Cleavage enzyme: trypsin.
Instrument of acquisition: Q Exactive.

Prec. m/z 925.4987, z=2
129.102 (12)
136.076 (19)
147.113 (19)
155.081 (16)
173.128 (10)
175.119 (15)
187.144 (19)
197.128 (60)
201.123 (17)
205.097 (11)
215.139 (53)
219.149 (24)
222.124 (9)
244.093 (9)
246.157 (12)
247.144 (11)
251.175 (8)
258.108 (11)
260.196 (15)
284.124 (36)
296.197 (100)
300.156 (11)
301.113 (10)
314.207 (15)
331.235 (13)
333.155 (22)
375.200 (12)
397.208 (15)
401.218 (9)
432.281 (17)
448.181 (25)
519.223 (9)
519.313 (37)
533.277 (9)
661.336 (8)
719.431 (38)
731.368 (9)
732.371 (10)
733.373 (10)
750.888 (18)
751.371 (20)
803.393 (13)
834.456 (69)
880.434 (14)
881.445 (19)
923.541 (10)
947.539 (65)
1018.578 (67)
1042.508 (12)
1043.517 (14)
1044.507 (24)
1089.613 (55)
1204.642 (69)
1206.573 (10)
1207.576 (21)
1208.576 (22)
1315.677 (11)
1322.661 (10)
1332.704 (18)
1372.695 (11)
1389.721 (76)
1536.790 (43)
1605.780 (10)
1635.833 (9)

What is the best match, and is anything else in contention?
LTVFGQDAAIDSLSTAIK
Match confidence: 0.99

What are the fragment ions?
y1-H2O 129.102, y1 147.113, internal TV-CO 173.128, a2 187.144, b2-H2O 197.128, internal TV 201.123, internal FG 205.097, b2 215.139, internal VF-CO 219.149, internal QD 244.093, internal VF 247.144, internal DAA 258.108, y2 260.196, b3-H2O 296.197, internal AID 300.156, internal GQD 301.113, b3 314.207, y3 331.235, internal FGQ 333.155, y4 432.281, internal FGQD 448.181, y5 519.313, y7 719.431, y8 834.456, y9 947.539, y10 1018.578, y11 1089.613, y12 1204.642, y13-NH3 1315.677, y13 1332.704, y14-NH3 1372.695, y14 1389.721, y15 1536.790

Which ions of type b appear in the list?
b2 and b3.

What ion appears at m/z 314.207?
For m/z 314.207, the assignment is b3: the first 3 residues (LTV), charge 1+.